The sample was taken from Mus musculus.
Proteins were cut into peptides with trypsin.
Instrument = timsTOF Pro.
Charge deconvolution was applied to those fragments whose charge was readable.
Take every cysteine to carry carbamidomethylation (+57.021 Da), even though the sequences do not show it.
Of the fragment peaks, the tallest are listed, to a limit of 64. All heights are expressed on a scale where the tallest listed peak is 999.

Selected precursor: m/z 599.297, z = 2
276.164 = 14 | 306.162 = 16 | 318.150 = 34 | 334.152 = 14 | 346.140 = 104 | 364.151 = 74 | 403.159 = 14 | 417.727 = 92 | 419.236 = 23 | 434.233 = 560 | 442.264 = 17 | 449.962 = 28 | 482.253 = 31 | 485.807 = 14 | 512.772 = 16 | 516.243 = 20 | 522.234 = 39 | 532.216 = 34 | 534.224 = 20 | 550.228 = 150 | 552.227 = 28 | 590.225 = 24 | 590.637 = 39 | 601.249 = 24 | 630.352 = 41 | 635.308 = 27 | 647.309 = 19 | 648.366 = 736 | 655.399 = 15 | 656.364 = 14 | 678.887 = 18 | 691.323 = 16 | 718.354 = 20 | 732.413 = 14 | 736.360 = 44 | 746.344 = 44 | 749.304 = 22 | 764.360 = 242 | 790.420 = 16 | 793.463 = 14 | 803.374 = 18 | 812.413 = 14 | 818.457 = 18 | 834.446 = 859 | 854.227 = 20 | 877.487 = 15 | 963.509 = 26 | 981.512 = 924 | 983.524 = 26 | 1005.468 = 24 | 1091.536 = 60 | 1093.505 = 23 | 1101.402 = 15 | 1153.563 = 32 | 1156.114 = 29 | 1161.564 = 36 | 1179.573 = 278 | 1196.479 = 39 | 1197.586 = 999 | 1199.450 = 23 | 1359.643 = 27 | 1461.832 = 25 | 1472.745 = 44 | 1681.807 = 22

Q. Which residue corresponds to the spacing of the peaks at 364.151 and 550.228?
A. That is a gap of 186.077, so it matches tryptophan (W) (residue mass 186.079).

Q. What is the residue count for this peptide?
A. Length: 9 residues.

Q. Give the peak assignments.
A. 276.164 is y2, 434.233 is y4, 648.366 is y5, 834.446 is y6, 417.727 is y6 2+, 981.512 is y7, 364.151 is b3, 550.228 is b4, 764.360 is b5, 630.352 is y5-H2O, 963.509 is y7-H2O, 482.253 is y7-H2O 2+, 346.140 is b3-H2O, 532.216 is b4-H2O, 746.344 is b5-H2O, 803.374 is b6-H2O, 1005.468 is b8-H2O, 522.234 is a4, 736.360 is a5, 1197.586 is prec, 306.162 is int(FW-CO), 334.152 is int(FW)

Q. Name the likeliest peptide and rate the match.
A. {"DTFWK(hib)GTTR": 0.90}

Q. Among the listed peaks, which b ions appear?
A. b3, b4 and b5.

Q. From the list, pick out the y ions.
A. y2, y4, y5, y6 and y7.

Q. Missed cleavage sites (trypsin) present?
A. Missed sites: 0.

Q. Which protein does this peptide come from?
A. Scaffold protein ILK (Ilk, O55222), residues 166 to 174.